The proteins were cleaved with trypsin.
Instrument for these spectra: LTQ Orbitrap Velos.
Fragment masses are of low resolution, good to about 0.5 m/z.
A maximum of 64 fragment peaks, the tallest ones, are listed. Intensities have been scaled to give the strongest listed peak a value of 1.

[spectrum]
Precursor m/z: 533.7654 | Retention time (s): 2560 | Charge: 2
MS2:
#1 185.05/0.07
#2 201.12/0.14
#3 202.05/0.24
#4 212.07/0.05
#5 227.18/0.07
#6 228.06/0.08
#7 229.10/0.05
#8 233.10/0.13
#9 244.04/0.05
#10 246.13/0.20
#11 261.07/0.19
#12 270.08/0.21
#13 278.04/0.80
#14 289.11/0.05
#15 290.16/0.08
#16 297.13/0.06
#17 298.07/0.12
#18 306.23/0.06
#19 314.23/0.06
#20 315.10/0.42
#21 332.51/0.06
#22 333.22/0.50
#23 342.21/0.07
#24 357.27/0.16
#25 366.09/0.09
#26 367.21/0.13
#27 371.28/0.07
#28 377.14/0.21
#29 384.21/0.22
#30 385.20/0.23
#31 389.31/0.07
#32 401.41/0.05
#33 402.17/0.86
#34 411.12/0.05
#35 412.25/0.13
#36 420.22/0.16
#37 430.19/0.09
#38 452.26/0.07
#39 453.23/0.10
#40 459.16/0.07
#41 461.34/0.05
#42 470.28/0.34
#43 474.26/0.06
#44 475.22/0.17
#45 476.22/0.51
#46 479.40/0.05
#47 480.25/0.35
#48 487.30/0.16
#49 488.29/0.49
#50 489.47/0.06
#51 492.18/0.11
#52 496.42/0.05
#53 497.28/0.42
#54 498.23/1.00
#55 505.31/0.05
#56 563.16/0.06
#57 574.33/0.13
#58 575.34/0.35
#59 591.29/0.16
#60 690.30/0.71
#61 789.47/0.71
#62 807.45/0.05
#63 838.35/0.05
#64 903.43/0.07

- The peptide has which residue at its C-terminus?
  K, lysine.

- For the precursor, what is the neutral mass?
  Multiplying (m/z − 1.00728) by 2 gives a neutral mass of 1065.516 Da.

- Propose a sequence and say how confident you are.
  - YNVDVSQNK	almost certain, 99%

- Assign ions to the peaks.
  y2-NH3 244.04; b2-NH3 or y2 261.07; b2 278.04; b3 377.14; y3 389.31; y8++ 452.26; y4-NH3 459.16; b4-H2O 474.26; b4-NH3 475.22; y4 476.22; b4 492.18; y5 575.34; b5 591.29; y6 690.30; y7 789.47